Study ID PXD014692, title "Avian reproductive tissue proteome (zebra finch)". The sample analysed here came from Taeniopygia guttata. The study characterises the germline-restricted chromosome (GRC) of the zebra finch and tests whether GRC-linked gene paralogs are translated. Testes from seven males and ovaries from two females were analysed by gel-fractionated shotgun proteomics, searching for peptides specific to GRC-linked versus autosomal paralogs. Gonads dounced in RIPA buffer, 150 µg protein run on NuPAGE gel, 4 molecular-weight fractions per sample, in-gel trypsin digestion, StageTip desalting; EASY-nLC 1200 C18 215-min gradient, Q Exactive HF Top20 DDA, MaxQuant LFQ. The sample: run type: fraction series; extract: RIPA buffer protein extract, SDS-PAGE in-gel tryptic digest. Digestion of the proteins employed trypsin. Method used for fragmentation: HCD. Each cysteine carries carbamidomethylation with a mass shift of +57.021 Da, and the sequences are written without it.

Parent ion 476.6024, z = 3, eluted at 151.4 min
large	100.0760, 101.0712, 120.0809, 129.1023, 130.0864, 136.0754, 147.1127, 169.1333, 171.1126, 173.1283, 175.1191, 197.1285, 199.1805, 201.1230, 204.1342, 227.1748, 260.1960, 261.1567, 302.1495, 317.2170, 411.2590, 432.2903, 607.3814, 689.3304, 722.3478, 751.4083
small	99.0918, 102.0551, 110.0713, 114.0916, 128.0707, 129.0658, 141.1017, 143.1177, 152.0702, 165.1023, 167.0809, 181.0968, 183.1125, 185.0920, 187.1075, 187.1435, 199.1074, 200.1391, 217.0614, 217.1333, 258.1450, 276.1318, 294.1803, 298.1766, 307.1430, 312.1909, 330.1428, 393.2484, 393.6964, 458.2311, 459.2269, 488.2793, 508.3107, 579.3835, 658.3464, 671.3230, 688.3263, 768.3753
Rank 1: VPTLPVVSM[Oxidation]NIGGK
Posterior probability: 99%
PTMs: oxidation on M9
Theoretical neutral mass: 1426.7854 Da
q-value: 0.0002
Source protein: Cathepsin D (CTSD, A0A674HIU5)
Protein positions: 318-331
Organism: Taeniopygia guttata
Measured neutral mass: 1426.785 Da
Fragment ions:
147.1127	y1
204.1342	y2
261.1567	y3
488.2793	y5
722.3478	y7
197.1285	b2
298.1766	b3
411.2590	b4
508.3107	b5
607.3814	b6
129.1023	y1-H2O
130.0864	y1-NH3
187.1075	y2-NH3
393.2484	b4-H2O
169.1333	a2
579.3835	a6
294.1803	internal PTL-H2O
312.1909	internal PTL